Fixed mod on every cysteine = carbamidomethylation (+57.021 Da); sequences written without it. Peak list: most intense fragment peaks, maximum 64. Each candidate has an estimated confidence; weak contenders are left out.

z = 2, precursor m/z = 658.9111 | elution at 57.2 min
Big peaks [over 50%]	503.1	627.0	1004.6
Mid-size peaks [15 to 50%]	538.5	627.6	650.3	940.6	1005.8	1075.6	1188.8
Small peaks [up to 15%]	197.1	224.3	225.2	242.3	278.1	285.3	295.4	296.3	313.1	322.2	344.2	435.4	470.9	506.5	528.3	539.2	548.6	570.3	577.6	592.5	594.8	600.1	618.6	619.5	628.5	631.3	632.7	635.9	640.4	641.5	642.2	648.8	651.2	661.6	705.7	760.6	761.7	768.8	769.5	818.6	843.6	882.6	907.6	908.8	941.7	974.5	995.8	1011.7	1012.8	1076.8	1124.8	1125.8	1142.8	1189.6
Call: KLAPM[Oxidation]VIILFR
Match confidence: confident, 99%
Alternative assignments: -
Formula: C63H109N15O13S
Theoretical neutral mass: 1315.8050 Da
Mass error: +2.0 ppm
Bonds covered: 10 of 10
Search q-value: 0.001
Precursor neutral mass: 1315.808 Da
Cleavage: one end was not made by the enzyme
Order taken from the database: none
Fragment assignments:
322.2,y2
435.4,y3
548.6,y4
661.6,y5
760.6,y6
907.6,y7
1004.6,y8
503.1,y8^2
1075.6,y9
538.5,y9^2
1188.8,y10
313.1,b3
882.6,b8
995.8,b9
1142.8,b10
224.3,b2-18
295.4,b3-18
1124.8,b10-18
285.3,a3
761.7,y6 isotope
1005.8,y8 isotope
1076.8,y9 isotope
1189.6,y10 isotope

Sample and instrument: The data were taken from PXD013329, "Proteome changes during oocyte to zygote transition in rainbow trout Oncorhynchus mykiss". Origin (species): Oncorhynchus mykiss. Digestion: trypsin. MS/MS on LTQ Orbitrap Elite, fragmentation by CID. Expect fragment mass errors of up to 0.5 m/z.